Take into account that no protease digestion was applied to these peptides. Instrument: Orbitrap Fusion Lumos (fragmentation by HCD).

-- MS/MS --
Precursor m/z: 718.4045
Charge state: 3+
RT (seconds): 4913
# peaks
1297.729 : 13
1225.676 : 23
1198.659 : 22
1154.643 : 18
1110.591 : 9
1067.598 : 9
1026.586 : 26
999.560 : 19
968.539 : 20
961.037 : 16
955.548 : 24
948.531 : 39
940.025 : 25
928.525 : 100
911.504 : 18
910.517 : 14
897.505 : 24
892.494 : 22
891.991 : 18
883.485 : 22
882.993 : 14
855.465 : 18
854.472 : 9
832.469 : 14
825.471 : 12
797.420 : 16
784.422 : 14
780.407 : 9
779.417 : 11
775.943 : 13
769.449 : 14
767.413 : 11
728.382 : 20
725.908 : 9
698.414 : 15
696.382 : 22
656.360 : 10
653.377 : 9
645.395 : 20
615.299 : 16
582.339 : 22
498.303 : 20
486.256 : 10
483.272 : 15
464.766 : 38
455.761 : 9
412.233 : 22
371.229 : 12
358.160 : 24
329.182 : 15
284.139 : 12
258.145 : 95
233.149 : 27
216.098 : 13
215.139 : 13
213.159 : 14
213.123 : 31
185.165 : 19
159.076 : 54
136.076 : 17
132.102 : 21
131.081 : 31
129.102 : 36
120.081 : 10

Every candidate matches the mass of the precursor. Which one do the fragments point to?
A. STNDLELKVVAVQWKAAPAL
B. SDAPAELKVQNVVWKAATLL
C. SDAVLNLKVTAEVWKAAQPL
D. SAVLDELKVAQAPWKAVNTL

Candidate D. Series b and y, matched ions: 3 for A, 1 for B, 2 for C and 22 for D.

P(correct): 0.99
Identified fragments: 928.525 is y8; 258.145 is b3; 159.076 is b2; 948.531 is y17^2; 464.766 is y8^2; 131.081 is a2; 233.149 is y2; 1026.586 is b10; 940.025 is y17-NH3^2; 955.548 is b9; 358.160 is internal-LDE; 1225.676 is b12; 1198.659 is y11; 696.382 is internal-PWKAVN; 582.339 is internal-PWKAV; 892.494 is y16^2 iso1; 883.485 is y16-NH3^2; 412.233 is internal-PWK; 132.102 is y1; 728.382 is b7; 645.395 is y6; 185.165 is internal-VL-CO; 999.560 is y9; 1154.643 is b11; 891.991 is y16^2; 911.504 is y8-NH3; 961.037 is b18^2; 615.299 is b6; 329.182 is y3-H2O; 483.272 is internal-APWK; 910.517 is y8-H2O; 882.993 is y16-H2O^2; 213.159 is internal-VL; 1297.729 is y12; 216.098 is internal-NT; 215.139 is y2-H2O; 371.229 is b4; 284.139 is internal-PW; 825.471 is y15-H2O^2; 486.256 is b5; 854.472 is b16^2; 455.761 is y8-H2O^2; 1110.591 is y10-NH3